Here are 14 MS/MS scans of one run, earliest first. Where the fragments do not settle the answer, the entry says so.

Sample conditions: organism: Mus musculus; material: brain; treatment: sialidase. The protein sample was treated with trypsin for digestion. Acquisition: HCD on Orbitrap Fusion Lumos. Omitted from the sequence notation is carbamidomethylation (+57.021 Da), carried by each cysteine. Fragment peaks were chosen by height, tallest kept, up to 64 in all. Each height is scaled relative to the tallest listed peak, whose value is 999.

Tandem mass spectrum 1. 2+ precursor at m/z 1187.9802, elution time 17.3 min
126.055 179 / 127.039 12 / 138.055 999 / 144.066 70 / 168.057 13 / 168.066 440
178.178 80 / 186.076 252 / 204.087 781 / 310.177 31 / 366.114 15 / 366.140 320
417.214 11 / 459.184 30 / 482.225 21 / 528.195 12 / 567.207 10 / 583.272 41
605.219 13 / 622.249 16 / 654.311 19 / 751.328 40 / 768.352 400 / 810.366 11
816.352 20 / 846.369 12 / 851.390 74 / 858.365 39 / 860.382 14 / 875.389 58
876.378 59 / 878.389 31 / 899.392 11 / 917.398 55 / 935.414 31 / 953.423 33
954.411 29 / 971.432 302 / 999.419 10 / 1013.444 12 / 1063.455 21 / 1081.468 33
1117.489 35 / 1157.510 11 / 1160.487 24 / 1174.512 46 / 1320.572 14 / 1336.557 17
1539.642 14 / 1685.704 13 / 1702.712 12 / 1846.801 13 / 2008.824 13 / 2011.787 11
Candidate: N(+1606.59)ATGDYK (0.90)
Residues whose order the peaks leave open: G4-D5
Peak assignments:
| m/z | ion |
|---|---|
| 138.06 | ox HexNAc fragment |
| 144.07 | ox HexNAc fragment |
| 168.07 | ox HexNAc-2H2O |
| 186.08 | ox HexNAc-H2O |
| 204.09 | ox HexNAc |
| 310.18 | y(2) |
| 366.14 | ox HexHexNAc |
| 459.18 | b(5) |
| 482.23 | y(4) |
| 528.20 | ox Hex2HexNAc |
| 583.27 | y(5) |
| 605.22 | b(6)-NH3 |
| 622.25 | b(6) |
| 654.31 | y(6) |
| 768.35 | Y0 |
| 971.43 | Y1 |
| 1117.49 | Y1+Fuc |
| 1174.51 | Y2 |
| 1320.57 | Y2+Fuc |
| 1336.56 | Y3 |

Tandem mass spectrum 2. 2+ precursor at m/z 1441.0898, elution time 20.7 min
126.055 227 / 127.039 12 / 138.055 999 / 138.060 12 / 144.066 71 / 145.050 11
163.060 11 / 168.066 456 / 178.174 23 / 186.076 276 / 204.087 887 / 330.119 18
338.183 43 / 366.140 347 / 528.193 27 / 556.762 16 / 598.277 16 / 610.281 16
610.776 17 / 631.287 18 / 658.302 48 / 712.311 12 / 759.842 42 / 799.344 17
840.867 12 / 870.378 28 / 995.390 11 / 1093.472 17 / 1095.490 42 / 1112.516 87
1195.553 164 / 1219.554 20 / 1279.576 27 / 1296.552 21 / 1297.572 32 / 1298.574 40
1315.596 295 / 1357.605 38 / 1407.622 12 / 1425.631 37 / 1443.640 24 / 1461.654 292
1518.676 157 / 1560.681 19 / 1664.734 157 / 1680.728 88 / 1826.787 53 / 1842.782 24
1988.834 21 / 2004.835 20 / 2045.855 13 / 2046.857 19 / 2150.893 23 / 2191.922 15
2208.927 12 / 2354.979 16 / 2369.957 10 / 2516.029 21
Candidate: KN(+1768.64)ASNMEYR (0.90)
Residues whose order the peaks leave open: K1-N2, M6-E7, Y8-R9
Peak assignments:
| m/z | ion |
|---|---|
| 138.06 | ox HexNAc fragment |
| 144.07 | ox HexNAc fragment |
| 168.07 | ox HexNAc-2H2O |
| 186.08 | ox HexNAc-H2O |
| 204.09 | ox HexNAc |
| 338.18 | y(2) |
| 366.14 | ox HexHexNAc |
| 528.19 | ox Hex2HexNAc |
| 556.76 | Y0²⁺ |
| 598.28 | y(4) |
| 658.30 | Y1²⁺ |
| 712.31 | y(5) |
| 759.84 | Y2²⁺ |
| 799.34 | y(6) |
| 840.87 | Y3²⁺ |
| 870.38 | y(7) |
| 1112.52 | Y0 |
| 1315.60 | Y1 |
| 1461.65 | Y1+Fuc |
| 1518.68 | Y2 |
| 1664.73 | Y2+Fuc |
| 1680.73 | Y3 |
| 1842.78 | Y4 |
| 2004.84 | Y5 |

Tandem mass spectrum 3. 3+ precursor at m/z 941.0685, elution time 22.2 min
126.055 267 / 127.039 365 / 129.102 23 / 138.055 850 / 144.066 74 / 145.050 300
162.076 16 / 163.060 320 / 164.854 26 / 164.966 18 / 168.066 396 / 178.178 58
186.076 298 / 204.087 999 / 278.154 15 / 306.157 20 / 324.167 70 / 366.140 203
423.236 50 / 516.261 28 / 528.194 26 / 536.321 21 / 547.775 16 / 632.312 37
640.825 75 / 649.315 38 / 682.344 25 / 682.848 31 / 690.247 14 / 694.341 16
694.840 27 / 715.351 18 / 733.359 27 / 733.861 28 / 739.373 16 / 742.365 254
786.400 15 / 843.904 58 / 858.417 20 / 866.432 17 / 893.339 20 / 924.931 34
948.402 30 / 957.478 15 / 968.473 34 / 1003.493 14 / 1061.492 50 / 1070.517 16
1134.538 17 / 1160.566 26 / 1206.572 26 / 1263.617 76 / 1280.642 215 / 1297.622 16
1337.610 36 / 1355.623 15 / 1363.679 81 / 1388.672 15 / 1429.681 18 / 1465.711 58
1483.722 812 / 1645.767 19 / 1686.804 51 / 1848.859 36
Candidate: VSHVLNDTHMK, glycosylated (about 1541 Da of glycan, composition uncertain) (0.90)
Peak assignments:
| m/z | ion |
|---|---|
| 129.10 | y(1)-H2O |
| 138.06 | ox HexNAc fragment |
| 144.07 | ox HexNAc fragment |
| 168.07 | ox HexNAc-2H2O |
| 186.08 | ox HexNAc-H2O |
| 204.09 | ox HexNAc |
| 278.15 | y(2) |
| 306.16 | b(3)-H2O |
| 324.17 | b(3) |
| 366.14 | ox HexHexNAc |
| 423.24 | b(4) |
| 516.26 | y(4) |
| 528.19 | ox Hex2HexNAc |
| 536.32 | b(5) |
| 547.78 | y(9)²⁺ |
| 640.83 | Y0²⁺ |
| 742.37 | Y1²⁺ |
| 843.90 | Y2²⁺ |
| 858.42 | y(7) |
| 866.43 | b(8) |
| 924.93 | Y3²⁺ |
| 957.48 | y(8) |
| 1003.49 | b(9) |
| 1134.54 | b(10) |
| 1280.64 | Y0 |
| 1483.72 | Y1 |
| 1686.80 | Y2 |
| 1848.86 | Y3 |

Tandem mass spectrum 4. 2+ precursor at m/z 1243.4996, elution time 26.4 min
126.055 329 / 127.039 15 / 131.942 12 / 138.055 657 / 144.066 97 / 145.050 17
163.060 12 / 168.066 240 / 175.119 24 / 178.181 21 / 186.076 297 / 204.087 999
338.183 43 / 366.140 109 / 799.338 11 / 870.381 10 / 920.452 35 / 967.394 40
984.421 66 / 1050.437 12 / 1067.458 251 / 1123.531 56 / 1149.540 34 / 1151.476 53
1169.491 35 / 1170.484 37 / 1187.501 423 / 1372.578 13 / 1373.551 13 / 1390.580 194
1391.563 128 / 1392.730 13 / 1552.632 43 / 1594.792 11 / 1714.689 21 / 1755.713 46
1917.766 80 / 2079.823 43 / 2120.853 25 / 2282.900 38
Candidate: N(+1501.56)ASNMEYR (0.90)
Residues whose order the peaks leave open: S3-E6
Peak assignments:
| m/z | ion |
|---|---|
| 138.06 | ox HexNAc fragment |
| 144.07 | ox HexNAc fragment |
| 168.07 | ox HexNAc-2H2O |
| 175.12 | y(1) |
| 186.08 | ox HexNAc-H2O |
| 204.09 | ox HexNAc |
| 338.18 | y(2) |
| 366.14 | ox HexHexNAc |
| 799.34 | y(6) |
| 870.38 | y(7) |
| 984.42 | Y0 |
| 1187.50 | Y1 |
| 1390.58 | Y2 |
| 1552.63 | Y3 |
| 1714.69 | Y4 |

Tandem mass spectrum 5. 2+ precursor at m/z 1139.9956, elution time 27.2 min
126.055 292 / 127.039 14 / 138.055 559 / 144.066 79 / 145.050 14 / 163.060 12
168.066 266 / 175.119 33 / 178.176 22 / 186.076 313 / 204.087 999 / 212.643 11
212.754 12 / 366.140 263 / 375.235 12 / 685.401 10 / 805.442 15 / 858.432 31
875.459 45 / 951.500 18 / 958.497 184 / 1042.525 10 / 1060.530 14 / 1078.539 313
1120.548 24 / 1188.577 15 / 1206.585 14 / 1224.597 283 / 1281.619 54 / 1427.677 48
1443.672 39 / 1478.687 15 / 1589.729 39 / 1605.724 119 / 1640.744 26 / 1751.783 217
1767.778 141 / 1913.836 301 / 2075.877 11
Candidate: GTDNITVR plus an N-glycan near 1404 Da; its composition is open (0.90)
Peak assignments:
| m/z | ion |
|---|---|
| 138.06 | ox HexNAc fragment |
| 144.07 | ox HexNAc fragment |
| 168.07 | ox HexNAc-2H2O |
| 175.12 | y(1) |
| 186.08 | ox HexNAc-H2O |
| 204.09 | ox HexNAc |
| 366.14 | ox HexHexNAc |
| 375.24 | y(3) |
| 875.46 | Y0 |
| 1078.54 | Y1 |
| 1224.60 | Y1+Fuc |
| 1281.62 | Y2 |
| 1427.68 | Y2+Fuc |
| 1443.67 | Y3 |
| 1605.72 | Y4 |
| 1767.78 | Y5 |

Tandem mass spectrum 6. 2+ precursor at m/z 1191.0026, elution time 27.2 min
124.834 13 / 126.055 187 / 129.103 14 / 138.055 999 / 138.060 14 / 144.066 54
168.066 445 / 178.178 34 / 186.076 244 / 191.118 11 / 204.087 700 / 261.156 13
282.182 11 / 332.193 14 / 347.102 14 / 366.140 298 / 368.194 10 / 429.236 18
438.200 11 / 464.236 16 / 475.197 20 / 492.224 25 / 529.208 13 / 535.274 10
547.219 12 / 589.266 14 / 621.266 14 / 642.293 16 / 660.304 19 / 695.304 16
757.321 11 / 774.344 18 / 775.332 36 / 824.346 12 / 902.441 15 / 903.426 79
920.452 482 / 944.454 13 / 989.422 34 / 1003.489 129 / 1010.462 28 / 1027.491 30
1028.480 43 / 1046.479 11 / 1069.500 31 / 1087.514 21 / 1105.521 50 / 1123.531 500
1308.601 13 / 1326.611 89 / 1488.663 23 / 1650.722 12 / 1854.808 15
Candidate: LSVECANK, glycosylated (about 1461 Da of glycan, composition uncertain) (0.90)
Peak assignments:
| m/z | ion |
|---|---|
| 129.10 | y(1)-H2O |
| 138.06 | ox HexNAc fragment |
| 144.07 | ox HexNAc fragment |
| 168.07 | ox HexNAc-2H2O |
| 186.08 | ox HexNAc-H2O |
| 204.09 | ox HexNAc |
| 261.16 | y(2) |
| 282.18 | b(3)-H2O |
| 332.19 | y(3) |
| 366.14 | ox HexHexNAc |
| 429.24 | b(4) |
| 475.20 | y(4)-NH3 |
| 492.22 | y(4) |
| 589.27 | b(5) |
| 621.27 | y(5) |
| 642.29 | b(6)-H2O |
| 660.30 | b(6) |
| 757.32 | b(7)-NH3 |
| 774.34 | b(7) |
| 920.45 | Y0 |
| 1123.53 | Y1 |
| 1326.61 | Y2 |
| 1488.66 | Y3 |
| 1650.72 | Y4 |

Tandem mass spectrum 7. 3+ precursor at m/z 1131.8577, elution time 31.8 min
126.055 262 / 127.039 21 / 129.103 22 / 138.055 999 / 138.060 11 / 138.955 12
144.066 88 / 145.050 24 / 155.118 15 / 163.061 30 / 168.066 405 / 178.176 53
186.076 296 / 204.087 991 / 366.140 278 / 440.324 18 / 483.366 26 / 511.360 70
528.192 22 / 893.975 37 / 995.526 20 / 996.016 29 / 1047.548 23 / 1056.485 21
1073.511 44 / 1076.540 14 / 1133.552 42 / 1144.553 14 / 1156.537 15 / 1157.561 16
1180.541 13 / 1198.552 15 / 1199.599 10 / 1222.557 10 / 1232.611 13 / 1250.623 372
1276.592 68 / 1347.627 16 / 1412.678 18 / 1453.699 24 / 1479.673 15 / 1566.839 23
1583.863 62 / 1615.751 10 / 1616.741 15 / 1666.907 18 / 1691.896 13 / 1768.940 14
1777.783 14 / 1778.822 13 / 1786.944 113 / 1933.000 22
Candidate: none found

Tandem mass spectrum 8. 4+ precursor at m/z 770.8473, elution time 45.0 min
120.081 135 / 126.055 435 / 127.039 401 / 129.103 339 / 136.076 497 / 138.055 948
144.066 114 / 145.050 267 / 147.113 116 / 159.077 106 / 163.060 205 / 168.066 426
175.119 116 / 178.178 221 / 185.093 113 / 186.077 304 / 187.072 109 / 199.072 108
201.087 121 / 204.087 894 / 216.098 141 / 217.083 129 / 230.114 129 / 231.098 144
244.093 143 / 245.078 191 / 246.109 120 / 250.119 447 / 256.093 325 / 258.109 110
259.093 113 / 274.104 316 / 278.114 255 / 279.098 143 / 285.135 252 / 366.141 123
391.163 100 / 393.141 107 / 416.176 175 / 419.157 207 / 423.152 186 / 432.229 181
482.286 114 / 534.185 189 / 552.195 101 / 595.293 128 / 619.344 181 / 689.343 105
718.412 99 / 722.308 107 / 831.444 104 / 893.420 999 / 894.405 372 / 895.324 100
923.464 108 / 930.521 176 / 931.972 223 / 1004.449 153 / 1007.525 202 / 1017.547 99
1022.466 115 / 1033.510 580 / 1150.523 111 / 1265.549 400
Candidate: FHMVQN(+1216.42)VSMAVHHIGR selected as M+1 (0.90)
Residues whose order the peaks leave open: F1-H2, V4-V7, S8-A10, H13-G15
Peak assignments:
| m/z | ion |
|---|---|
| 120.08 | imm. F |
| 138.06 | ox HexNAc fragment |
| 144.07 | ox HexNAc fragment |
| 168.07 | ox HexNAc-2H2O |
| 175.12 | y(1) |
| 186.08 | ox HexNAc-H2O |
| 204.09 | ox HexNAc |
| 285.14 | b(2) |
| 366.14 | ox HexHexNAc |
| 416.18 | b(3) |
| 482.29 | y(4) |
| 619.34 | y(5) |
| 689.34 | Y1³⁺ |
| 718.41 | y(6) |
| 931.97 | Y0²⁺ |
| 1007.53 | y(9) |
| 1033.51 | Y1²⁺ |

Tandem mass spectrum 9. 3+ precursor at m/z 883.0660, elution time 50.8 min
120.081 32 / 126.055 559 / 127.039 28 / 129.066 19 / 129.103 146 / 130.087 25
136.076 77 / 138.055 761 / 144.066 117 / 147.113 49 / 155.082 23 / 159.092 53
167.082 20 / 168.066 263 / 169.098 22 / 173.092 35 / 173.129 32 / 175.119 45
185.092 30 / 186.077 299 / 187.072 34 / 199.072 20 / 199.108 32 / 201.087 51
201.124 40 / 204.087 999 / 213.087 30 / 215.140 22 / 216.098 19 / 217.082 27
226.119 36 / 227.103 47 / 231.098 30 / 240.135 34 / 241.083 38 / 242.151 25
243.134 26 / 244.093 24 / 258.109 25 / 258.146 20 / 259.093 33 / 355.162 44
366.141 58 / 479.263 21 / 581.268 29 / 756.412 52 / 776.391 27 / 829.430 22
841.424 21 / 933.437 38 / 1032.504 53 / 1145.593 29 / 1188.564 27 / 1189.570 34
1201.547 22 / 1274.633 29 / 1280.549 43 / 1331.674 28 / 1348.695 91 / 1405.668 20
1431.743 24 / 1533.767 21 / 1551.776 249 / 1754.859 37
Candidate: TN(+1298.48)YTLHVIEMK (0.90)
Residues whose order the peaks leave open: T1-N2, Y3-L5, H6-V7, I8-M10
Peak assignments:
| m/z | ion |
|---|---|
| 129.10 | y(1)-H2O |
| 130.09 | y(1)-NH3 |
| 136.08 | imm. Y |
| 138.06 | ox HexNAc fragment |
| 144.07 | ox HexNAc fragment |
| 147.11 | y(1) |
| 168.07 | ox HexNAc-2H2O |
| 186.08 | ox HexNAc-H2O |
| 199.07 | b(2)-NH3 |
| 204.09 | ox HexNAc |
| 215.14 | int TL |
| 216.10 | b(2) |
| 243.13 | int IE |
| 366.14 | ox HexHexNAc |
| 479.26 | int HVIE |
| 756.41 | y(6) |
| 776.39 | Y1²⁺ |
| 829.43 | b(7) |
| 1348.70 | Y0 |
| 1551.78 | Y1 |
| 1754.86 | Y2 |

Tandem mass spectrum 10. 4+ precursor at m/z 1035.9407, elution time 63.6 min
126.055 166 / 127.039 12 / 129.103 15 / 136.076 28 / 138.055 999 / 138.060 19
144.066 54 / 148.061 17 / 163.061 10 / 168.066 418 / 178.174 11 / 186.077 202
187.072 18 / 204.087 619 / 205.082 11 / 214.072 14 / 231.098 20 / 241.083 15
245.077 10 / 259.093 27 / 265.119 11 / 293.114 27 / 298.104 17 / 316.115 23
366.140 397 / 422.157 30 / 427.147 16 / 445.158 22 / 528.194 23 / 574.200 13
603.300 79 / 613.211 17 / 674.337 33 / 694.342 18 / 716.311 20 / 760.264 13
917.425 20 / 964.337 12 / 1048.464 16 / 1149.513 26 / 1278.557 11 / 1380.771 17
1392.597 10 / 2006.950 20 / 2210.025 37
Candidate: AVISMLNETMNEAPEETK plus an N-glycan near 2134 Da; its composition is open (0.90)
Peak assignments:
| m/z | ion |
|---|---|
| 129.10 | y(1)-H2O |
| 138.06 | ox HexNAc fragment |
| 144.07 | ox HexNAc fragment |
| 168.07 | ox HexNAc-2H2O |
| 186.08 | ox HexNAc-H2O |
| 204.09 | ox HexNAc |
| 231.10 | int ET |
| 241.08 | int EE-H2O |
| 259.09 | int EE |
| 366.14 | ox HexHexNAc |
| 528.19 | ox Hex2HexNAc |
| 603.30 | y(5) |
| 674.34 | y(6) |
| 917.43 | y(8) |
| 1048.46 | y(9) |
| 1149.51 | y(10) |
| 1278.56 | y(11) |
| 1392.60 | y(12) |
| 2006.95 | Y0 |
| 2210.03 | Y1 |

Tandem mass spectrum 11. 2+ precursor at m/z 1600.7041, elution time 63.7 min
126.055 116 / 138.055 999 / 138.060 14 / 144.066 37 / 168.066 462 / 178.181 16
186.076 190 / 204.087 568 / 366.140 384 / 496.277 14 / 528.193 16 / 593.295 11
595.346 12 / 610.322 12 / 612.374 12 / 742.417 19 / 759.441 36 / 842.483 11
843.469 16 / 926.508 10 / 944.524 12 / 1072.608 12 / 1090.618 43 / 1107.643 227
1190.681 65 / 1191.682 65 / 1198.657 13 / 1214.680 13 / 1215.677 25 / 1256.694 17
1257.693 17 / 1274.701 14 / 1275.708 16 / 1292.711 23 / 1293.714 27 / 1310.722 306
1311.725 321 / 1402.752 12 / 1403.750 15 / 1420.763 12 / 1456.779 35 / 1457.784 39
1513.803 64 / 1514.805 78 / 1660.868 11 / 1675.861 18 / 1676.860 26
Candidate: VLTLAN(+2092.75)FTTK (0.90)
Residues whose order the peaks leave open: V1-A5, T8-K10
Peak assignments:
| m/z | ion |
|---|---|
| 138.06 | ox HexNAc fragment |
| 144.07 | ox HexNAc fragment |
| 168.07 | ox HexNAc-2H2O |
| 186.08 | ox HexNAc-H2O |
| 204.09 | ox HexNAc |
| 366.14 | ox HexHexNAc |
| 496.28 | y(4) |
| 528.19 | ox Hex2HexNAc |
| 593.30 | y(5)-NH3 |
| 595.35 | b(6)-NH3 |
| 610.32 | y(5) |
| 612.37 | b(6) |
| 742.42 | b(7)-NH3 |
| 759.44 | b(7) |
| 842.48 | b(8)-H2O |
| 843.47 | b(8)-NH3 |
| 944.52 | b(9)-NH3 |
| 1107.64 | Y0 |
| 1310.72 | Y1 |
| 1311.73 | Y1 iso1 |
| 1456.78 | Y1+Fuc |
| 1457.78 | Y1+Fuc iso1 |
| 1513.80 | Y2 |
| 1514.81 | Y2 iso1 |
| 1675.86 | Y3 |
| 1676.86 | Y3 iso1 |

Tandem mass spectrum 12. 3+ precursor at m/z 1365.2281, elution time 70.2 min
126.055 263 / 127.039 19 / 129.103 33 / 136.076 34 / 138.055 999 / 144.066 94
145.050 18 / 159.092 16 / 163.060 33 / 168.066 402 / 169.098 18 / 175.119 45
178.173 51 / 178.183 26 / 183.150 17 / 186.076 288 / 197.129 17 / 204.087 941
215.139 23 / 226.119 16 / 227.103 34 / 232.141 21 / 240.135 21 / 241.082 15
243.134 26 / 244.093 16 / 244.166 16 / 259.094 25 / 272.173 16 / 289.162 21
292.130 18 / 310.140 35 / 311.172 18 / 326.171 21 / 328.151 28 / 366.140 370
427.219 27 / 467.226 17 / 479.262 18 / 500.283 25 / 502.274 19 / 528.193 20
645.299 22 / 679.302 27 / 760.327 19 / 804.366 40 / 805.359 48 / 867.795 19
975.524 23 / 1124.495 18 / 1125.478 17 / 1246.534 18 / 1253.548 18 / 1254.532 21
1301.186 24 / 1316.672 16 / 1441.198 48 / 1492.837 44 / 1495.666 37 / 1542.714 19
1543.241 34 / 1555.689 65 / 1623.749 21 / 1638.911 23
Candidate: unassigned

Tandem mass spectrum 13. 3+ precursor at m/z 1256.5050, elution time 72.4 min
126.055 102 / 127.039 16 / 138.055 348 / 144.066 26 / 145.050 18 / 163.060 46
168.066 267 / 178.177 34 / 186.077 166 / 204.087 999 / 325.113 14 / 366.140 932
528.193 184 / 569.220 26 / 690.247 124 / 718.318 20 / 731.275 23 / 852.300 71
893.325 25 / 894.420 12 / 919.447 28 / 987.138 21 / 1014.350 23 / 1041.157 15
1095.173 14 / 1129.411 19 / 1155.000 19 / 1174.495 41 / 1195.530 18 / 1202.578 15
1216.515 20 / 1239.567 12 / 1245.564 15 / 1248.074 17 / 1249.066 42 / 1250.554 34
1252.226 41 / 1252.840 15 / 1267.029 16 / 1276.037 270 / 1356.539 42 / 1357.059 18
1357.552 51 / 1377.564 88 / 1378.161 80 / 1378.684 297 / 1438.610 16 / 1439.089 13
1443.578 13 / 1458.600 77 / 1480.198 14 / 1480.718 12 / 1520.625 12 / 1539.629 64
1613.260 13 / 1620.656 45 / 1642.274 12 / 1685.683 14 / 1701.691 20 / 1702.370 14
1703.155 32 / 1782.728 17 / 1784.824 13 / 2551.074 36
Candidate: DEGDYFCELQVSGANPM(+15.99)SSN(+1403.51)K (0.90)
Residues whose order the peaks leave open: D1-Y5, F6-L9, Q10-V11, G13-N15, M17-K21
Peak assignments:
| m/z | ion |
|---|---|
| 138.06 | ox HexNAc fragment |
| 144.07 | ox HexNAc fragment |
| 168.07 | ox HexNAc-2H2O |
| 186.08 | ox HexNAc-H2O |
| 204.09 | ox HexNAc |
| 366.14 | ox HexHexNAc |
| 528.19 | ox Hex2HexNAc |
| 1129.41 | b(9) |
| 1356.54 | b(11) |
| 1357.06 | Y1+Fuc²⁺ |
| 1357.55 | Y1+Fuc²⁺ iso1 |
| 1443.58 | b(12) |
| 1458.60 | Y2+Fuc²⁺ |
| 1685.68 | b(15) |
| 1782.73 | b(16) |
| 1784.82 | y(16) |

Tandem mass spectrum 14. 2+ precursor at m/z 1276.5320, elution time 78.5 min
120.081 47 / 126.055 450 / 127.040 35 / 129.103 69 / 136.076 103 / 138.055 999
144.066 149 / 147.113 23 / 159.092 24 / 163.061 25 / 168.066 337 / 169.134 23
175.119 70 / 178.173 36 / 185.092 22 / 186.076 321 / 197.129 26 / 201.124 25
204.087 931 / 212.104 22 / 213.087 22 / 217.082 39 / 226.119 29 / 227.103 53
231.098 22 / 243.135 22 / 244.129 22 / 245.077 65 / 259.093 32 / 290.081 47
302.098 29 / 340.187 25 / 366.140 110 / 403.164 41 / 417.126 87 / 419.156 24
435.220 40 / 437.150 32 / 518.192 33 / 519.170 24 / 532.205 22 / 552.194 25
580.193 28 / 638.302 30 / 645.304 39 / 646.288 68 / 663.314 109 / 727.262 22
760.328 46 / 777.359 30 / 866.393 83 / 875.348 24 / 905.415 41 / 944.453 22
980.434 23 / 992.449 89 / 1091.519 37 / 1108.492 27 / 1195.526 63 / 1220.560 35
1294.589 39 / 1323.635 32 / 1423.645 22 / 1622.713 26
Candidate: VSGANPMSSN(+1460.53)K (0.90)
Residues whose order the peaks leave open: P6-M7, S8-N10
Peak assignments:
| m/z | ion |
|---|---|
| 129.10 | y(1)-H2O |
| 138.06 | ox HexNAc fragment |
| 144.07 | ox HexNAc fragment |
| 147.11 | y(1) |
| 168.07 | ox HexNAc-2H2O |
| 186.08 | ox HexNAc-H2O |
| 204.09 | ox HexNAc |
| 212.10 | int NP |
| 226.12 | b(3)-H2O |
| 244.13 | b(3) |
| 366.14 | ox HexHexNAc |
| 403.16 | int PMSS |
| 435.22 | y(4) |
| 645.30 | y(6)-H2O |
| 646.29 | y(6)-NH3 |
| 663.31 | y(6) |
| 760.33 | y(7)-NH3 |
| 777.36 | y(7) |
| 905.42 | y(9) |
| 992.45 | y(10) |
| 1091.52 | Y0 |
| 1294.59 | Y1 |